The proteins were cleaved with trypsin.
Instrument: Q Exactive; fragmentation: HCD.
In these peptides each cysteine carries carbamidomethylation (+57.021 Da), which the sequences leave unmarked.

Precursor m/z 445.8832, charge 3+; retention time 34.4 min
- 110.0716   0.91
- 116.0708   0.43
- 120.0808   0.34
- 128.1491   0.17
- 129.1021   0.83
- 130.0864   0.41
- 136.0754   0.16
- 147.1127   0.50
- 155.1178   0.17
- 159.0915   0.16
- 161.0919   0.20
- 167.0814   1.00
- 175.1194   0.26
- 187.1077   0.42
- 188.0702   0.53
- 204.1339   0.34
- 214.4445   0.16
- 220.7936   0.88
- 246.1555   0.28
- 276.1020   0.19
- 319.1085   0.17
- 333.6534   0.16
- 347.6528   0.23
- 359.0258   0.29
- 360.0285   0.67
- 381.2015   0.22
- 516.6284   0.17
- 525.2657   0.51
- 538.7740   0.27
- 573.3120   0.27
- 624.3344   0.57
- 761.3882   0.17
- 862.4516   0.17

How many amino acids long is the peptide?
Residues: 12.

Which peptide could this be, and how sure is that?
QMDVTHVSSFGK, 99%

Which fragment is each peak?
147.1127: y1 | 204.1339: y2 | 525.2657: y5 | 624.3344: y6 | 761.3882: y7 | 381.2015: y7^2 | 862.4516: y8 | 538.7740: y10^2 | 129.1021: y1-18 | 130.0864: y1-17 | 187.1077: y2-17 | 347.6528: b6-18^2 | 110.0716: H immonium | 120.0808: F immonium

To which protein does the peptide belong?
Putative gag-pol protein (gag-pol, A0A346I7J8), residues 823 to 834; it is shared, with other genes numbering 7.

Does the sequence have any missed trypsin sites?
Zero missed sites.

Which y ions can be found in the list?
y1, y2, y5, y6, y7, y8 and y10.

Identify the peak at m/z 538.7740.
Peak at m/z 538.7740, assigned y10^2: the last 10 residues (DVTHVSSFGK), charge 2+.